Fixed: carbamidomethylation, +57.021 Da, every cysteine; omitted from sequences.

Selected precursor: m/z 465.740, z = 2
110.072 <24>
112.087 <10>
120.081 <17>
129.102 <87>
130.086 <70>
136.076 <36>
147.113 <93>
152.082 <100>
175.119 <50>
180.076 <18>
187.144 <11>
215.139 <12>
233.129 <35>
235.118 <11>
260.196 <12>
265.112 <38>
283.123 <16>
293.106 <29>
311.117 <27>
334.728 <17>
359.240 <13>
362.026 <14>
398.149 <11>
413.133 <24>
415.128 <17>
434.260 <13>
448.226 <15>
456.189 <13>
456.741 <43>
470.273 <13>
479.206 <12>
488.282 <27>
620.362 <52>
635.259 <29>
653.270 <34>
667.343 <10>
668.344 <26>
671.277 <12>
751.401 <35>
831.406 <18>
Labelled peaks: 110.072 -> imm. H, 129.102 -> y1-H2O, 130.086 -> y1-NH3, 147.113 -> y1, 152.082 -> a1, 180.076 -> b1, 260.196 -> y2, 283.123 -> a2, 293.106 -> b2-H2O, 311.117 -> b2, 398.149 -> b3, 434.260 -> y4, 479.206 -> b4-H2O, 620.362 -> y6, 653.270 -> b6-H2O, 671.277 -> b6, 751.401 -> y7
Matches:
* (+42.01)-HMSVSSIK	secure
Modifications: acetylation on the N-terminus
Formula: C39H67N11O13S
Cleavages seen: 6 of 7
Source protein: Replication protein A 32 kDa subunit (RPA2, P15927)
Protein positions: 236-243
Organism: Homo sapiens
Residues whose order the peaks leave open: none

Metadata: The specimen is from Homo sapiens. Affinity or immunoprecipitation of ASK complexes from cell lysates, tryptic digestion, stable isotope-labelled peptide standards; size exclusion fractionation; LC-MS/MS on Q Exactive Plus with discovery and parallel reaction monitoring acquisition. Proteins were subjected to digestion with trypsin. Ion dissociation was performed by HCD.